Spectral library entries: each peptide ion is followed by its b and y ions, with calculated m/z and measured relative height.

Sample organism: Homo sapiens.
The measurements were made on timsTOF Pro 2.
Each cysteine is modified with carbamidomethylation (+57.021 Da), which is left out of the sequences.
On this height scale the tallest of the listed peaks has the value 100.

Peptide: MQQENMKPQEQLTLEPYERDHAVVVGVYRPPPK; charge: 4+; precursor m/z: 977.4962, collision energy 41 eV
260.106 (38) = b2
388.165 (17) = b3
686.803 (17) = b11++
743.345 (38) = b12++
793.869 (67) = b13++
856.504 (64) = y7
890.386 (16) = b7
913.525 (67) = y8
1012.594 (16) = y9
1040.060 (86) = y18++
1104.582 (70) = y19++
1111.662 (17) = y10
1210.731 (34) = y11
1211.647 (42) = y21++
1268.190 (80) = y22++
1509.296 (100) = y26++
1586.730 (16) = b13

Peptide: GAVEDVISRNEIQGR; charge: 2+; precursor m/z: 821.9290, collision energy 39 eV
228.134 (100) = b3
472.204 (42) = b5
473.283 (78) = y4
571.272 (61) = b6
602.326 (14) = y5
684.356 (14) = b7
716.369 (54) = y6
959.502 (36) = y8
1170.575 (31) = b11
1283.659 (34) = b12

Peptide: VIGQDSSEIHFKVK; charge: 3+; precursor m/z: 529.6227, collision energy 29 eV
246.181 (54) = y2
270.181 (52) = b3
374.276 (100) = y3
494.285 (78) = y8++
521.345 (57) = y4
537.801 (52) = y9++
595.314 (51) = y10++
658.404 (61) = y5
671.344 (17) = b12++
687.854 (48) = y12++
744.396 (13) = y13++
771.488 (82) = y6
816.373 (13) = b8
900.530 (66) = y7
987.562 (35) = y8
1074.594 (13) = y9
1189.621 (42) = y10

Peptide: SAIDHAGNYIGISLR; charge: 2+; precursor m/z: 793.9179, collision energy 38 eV
524.246 (84) = b5
545.341 (100) = y5
595.283 (71) = b6
652.305 (51) = b7
766.348 (32) = b8
929.411 (16) = b9
992.552 (32) = y9
1063.589 (32) = y10
1099.517 (35) = b11
1315.675 (16) = y12

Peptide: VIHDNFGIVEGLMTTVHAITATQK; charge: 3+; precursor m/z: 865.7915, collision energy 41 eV
275.171 (56) = y2
350.219 (72) = b3
376.219 (42) = y3
392.193 (29) = b7++
435.246 (100) = y8++
447.256 (78) = y4
465.246 (43) = b4
484.780 (38) = y9++
498.269 (43) = b9++
535.304 (44) = y10++
548.304 (52) = y5
562.790 (86) = b10++
579.289 (73) = b5
585.828 (50) = y11++
591.301 (36) = b11++
651.348 (37) = y12++
661.388 (43) = y6
707.890 (31) = y13++
713.363 (29) = b13++
726.357 (40) = b6
732.425 (61) = y7
736.401 (60) = y14++
763.887 (37) = b14++
783.378 (50) = b7
800.922 (8) = y15++
850.456 (18) = y16++
869.484 (50) = y8
896.462 (71) = b8
906.998 (19) = y17++
932.475 (52) = b17++
935.509 (12) = y18++
967.993 (16) = b18++
968.552 (9) = y9
995.531 (37) = b9
1009.043 (26) = y19++
1069.600 (37) = y10
1110.578 (9) = b21++
1123.578 (17) = y21++
1124.573 (40) = b10
1161.102 (31) = b22++
1170.648 (32) = y11
1181.595 (33) = b11
1192.107 (40) = y22++
1294.679 (9) = b12
1301.688 (33) = y12
1414.772 (22) = y13
1526.767 (21) = b14

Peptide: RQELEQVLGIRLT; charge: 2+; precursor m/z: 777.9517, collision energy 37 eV
527.294 (28) = b4
656.336 (31) = b5
771.509 (100) = y7
883.463 (78) = b7
899.567 (31) = y8
1141.694 (92) = y10
1398.795 (31) = y12

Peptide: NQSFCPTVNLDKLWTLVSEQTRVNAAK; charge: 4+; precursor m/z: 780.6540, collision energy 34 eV
243.109 (40) = b2
330.141 (50) = b3
502.298 (58) = y5
552.294 (77) = y10++
601.828 (21) = y11++
637.240 (68) = b5
658.370 (35) = y12++
708.894 (35) = y13++
801.934 (63) = y14++
858.476 (81) = y15++
887.506 (32) = y8
980.037 (100) = y17++
1093.600 (82) = y19++
1103.580 (48) = y10
1193.658 (39) = y21++
1202.649 (39) = y11
1242.184 (76) = y22++
1322.200 (39) = y23++

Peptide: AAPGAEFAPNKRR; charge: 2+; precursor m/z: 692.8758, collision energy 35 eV
459.315 (66) = y3
497.235 (47) = b6
573.358 (55) = y4
644.304 (100) = b7
670.411 (74) = y5
715.341 (21) = b8
741.448 (89) = y6
926.437 (32) = b10
1210.633 (16) = b12
1242.670 (19) = y11